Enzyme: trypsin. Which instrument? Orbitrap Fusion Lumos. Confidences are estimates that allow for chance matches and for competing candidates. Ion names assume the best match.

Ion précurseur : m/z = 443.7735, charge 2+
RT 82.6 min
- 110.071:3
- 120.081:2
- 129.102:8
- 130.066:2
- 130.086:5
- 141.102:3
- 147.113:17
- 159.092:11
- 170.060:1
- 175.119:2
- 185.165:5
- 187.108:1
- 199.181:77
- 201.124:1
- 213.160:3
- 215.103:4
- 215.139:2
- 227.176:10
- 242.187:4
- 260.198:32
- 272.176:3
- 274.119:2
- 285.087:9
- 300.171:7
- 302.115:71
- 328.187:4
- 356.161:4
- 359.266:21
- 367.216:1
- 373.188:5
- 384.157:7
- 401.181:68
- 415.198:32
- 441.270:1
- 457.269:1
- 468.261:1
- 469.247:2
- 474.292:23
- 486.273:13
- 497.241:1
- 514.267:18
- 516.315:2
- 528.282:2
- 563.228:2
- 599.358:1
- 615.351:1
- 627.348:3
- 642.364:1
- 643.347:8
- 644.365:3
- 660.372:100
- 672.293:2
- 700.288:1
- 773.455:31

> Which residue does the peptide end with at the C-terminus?
Lysine, K.

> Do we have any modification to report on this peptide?
No, none to report.

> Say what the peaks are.
y1 at 147.113, y2 at 260.198, y3 at 359.266, y4 at 474.292, y5 at 660.372, y6 at 773.455, b2 at 227.176, b4 at 528.282, b5 at 627.348, y1-H2O at 129.102, y1-NH3 at 130.086, y2-H2O at 242.187, y4-NH3 at 457.269, y5-H2O at 642.364, y5-NH3 at 643.347, a2 at 199.181, a5 at 599.358, int VI-CO at 185.165, int DV-CO at 187.108, int VI at 213.160, int DV at 215.103, int IW-CO at 272.176, int WD-CO at 274.119, int IW at 300.171, int WD at 302.115, int DVI at 328.187, int WDV at 401.181, int IWD at 415.198, int IWDV at 514.267, imm(W) at 159.092

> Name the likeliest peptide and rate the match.
#1 IIWDVIK (0.99)

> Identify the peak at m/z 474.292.
The peak at m/z 474.292 is y4: the last 4 residues (DVIK), charge 1+.

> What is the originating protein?
Isocitrate dehydrogenase [NADP] (g.34857, A0A1B6GLY1, Cuerna arida), residues 20 to 26.